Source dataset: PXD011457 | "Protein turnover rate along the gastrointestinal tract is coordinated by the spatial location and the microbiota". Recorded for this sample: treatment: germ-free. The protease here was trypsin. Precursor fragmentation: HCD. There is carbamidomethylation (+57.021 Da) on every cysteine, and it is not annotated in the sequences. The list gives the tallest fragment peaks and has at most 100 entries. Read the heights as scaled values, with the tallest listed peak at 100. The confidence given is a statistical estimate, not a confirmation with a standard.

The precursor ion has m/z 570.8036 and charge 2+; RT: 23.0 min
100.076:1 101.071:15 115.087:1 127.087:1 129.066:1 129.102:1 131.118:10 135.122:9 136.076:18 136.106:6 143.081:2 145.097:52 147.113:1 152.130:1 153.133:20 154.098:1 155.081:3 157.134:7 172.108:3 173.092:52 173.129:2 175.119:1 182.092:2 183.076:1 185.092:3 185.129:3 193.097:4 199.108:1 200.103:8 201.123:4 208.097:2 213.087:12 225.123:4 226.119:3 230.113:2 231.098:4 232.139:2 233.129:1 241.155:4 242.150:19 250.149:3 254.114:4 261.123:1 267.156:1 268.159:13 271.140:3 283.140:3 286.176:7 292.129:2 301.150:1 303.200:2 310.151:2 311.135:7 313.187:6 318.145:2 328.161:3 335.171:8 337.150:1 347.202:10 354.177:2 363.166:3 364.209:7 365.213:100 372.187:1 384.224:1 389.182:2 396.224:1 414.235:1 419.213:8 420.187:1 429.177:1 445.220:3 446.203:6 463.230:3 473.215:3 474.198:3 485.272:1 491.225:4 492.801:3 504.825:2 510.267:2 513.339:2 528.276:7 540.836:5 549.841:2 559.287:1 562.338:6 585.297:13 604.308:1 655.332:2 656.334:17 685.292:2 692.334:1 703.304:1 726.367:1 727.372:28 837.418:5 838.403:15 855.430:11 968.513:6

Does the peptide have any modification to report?
Yes, it carries a heavy SILAC label on K11.

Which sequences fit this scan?
TAIQAAGYPDK(+6.02) - 99%

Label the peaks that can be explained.
* 101.071 = Q immonium
* 115.087 = AA-28 internal
* 129.066 = AG internal
* 135.122 = y1-18
* 136.076 = Y immonium
* 136.106 = y1-17
* 143.081 = AA internal
* 145.097 = a2
* 153.133 = y1
* 155.081 = b2-18
* 157.134 = AI-28 internal
* 172.108 = QA-28 internal
* 173.092 = b2
* 185.092 = PD-28 internal
* 185.129 = AI internal
* 200.103 = QA internal
* 213.087 = PD internal
* 233.129 = YP-28 internal
* 242.150 = IQ internal
* 250.149 = y2-18
* 261.123 = YP internal
* 268.159 = y2
* 271.140 = QAA internal
* 286.176 = b3
* 292.129 = AGY internal
* 313.187 = AIQ internal
* 318.145 = GYP internal
* 328.161 = QAAG internal
* 347.202 = y3-18
* 363.166 = AAGY internal
* 365.213 = y3
* 384.224 = AIQA internal
* 389.182 = AGYP internal
* 396.224 = b4-18
* 414.235 = b4
* 419.213 = y8-18^2
* 485.272 = b5
* 510.267 = y4-18
* 528.276 = y4
* 585.297 = y5
* 656.334 = y6
* 727.372 = y7
* 837.418 = y8-18
* 838.403 = y8-17
* 855.430 = y8
* 968.513 = y9

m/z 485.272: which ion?
Peak m/z 485.272 -> b5: the first 5 residues (TAIQA), charge 1+.

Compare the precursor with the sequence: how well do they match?
Theoretical m/z = 570.8032, thus error = +0.7 ppm.